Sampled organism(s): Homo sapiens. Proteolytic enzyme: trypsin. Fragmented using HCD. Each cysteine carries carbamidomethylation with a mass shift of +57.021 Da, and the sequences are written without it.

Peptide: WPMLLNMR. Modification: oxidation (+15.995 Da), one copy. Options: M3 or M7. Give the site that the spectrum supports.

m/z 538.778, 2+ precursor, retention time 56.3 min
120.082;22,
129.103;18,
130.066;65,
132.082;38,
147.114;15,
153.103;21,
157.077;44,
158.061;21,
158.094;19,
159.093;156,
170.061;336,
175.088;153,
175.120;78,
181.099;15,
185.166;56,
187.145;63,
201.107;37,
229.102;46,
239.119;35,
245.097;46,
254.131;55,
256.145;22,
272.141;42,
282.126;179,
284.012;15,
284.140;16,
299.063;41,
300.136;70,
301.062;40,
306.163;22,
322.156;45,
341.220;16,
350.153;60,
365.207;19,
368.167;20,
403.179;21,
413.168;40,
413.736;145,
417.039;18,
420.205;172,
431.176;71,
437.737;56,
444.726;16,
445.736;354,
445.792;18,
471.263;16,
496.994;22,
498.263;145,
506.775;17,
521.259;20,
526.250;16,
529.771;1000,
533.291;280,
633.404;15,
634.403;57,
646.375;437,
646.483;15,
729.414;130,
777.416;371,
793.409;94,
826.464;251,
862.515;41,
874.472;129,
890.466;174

Modification site M3, peptide WPM[Oxidation]LLNMR. Placement on M3 fits y3 at 420.205, y4 at 533.291 and y5 at 646.375; placement on M7 does not.

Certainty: very high, 99%
Fragment assignments: 158.094: y1-NH3, 159.093: immonium W, 175.120: y1, 245.097: internal PM[Oxidation], 256.145: a2, 284.140: b2, 306.163: y2, 341.220: internal LLN, 403.179: a3, 413.168: b3-H2O, 413.736: y7-CH4SO(2+), 420.205: y3, 431.176: b3, 445.736: y7(2+), 471.263: internal PM[Oxidation]LL, 506.775: prec-CH4SO(2+), 526.250: b4-H2O, 529.771: prec-H2O(2+), 533.291: y4, 646.375: y5, 729.414: y6-CH4SO, 793.409: y6, 826.464: y7-CH4SO, 890.466: y7